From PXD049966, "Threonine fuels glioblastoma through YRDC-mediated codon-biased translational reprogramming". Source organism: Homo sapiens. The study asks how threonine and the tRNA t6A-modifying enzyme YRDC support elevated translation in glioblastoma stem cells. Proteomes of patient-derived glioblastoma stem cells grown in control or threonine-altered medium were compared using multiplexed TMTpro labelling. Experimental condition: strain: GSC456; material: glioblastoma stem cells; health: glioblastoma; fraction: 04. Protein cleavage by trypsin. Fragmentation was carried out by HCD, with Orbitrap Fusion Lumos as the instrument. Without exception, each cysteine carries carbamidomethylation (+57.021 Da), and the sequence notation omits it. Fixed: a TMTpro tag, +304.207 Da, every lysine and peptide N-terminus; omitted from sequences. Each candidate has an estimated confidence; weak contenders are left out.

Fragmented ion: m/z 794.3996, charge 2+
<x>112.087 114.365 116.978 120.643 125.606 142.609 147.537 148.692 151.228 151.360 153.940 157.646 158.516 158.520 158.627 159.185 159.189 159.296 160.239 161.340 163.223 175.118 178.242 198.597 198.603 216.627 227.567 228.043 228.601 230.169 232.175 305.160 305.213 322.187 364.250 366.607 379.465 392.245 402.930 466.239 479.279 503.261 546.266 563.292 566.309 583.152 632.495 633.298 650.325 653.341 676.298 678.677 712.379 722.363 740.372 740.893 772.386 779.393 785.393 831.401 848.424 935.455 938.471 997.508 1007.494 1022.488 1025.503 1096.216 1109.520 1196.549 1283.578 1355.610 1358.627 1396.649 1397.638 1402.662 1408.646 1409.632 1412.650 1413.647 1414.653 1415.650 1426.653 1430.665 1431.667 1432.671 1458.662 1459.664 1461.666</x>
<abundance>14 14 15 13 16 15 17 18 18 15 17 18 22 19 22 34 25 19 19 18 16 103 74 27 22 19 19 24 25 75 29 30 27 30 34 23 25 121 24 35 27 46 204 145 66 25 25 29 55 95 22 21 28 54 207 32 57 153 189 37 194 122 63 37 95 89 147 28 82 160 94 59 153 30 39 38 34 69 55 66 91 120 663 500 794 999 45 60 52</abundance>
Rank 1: SSSSSPTSPGSFR - 0.99
Precursor error: -0.9 ppm; Share of listed intensity explained: 33%; Backbone bonds with an ion: 10 of 12; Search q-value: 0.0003; Protein: Serine/threonine-protein kinase DCLK2 (DCLK2, Q8N568); Protein positions: 337-349; Organism: Homo sapiens
Peak identities: 112.087: imm R-NH3; 175.118: y1; 305.160: y2-NH3; 305.213: whole tag; 322.187: y2; 364.250: a1; 392.245: b1; 466.239: y4; 479.279: b2; 546.266: y5-NH3; 563.292: y5; 566.309: b3; 633.298: y6-NH3; 650.325: y6; 653.341: b4; 712.379: a5; 722.363: b5-H2O; 740.372: b5; 785.393: precursor-H2O(2+); 831.401: y8-NH3; 848.424: y8; 935.455: y9; 938.471: b7; 997.508: a8; 1007.494: b8-H2O; 1022.488: y10; 1025.503: b8; 1109.520: y11; 1196.549: y12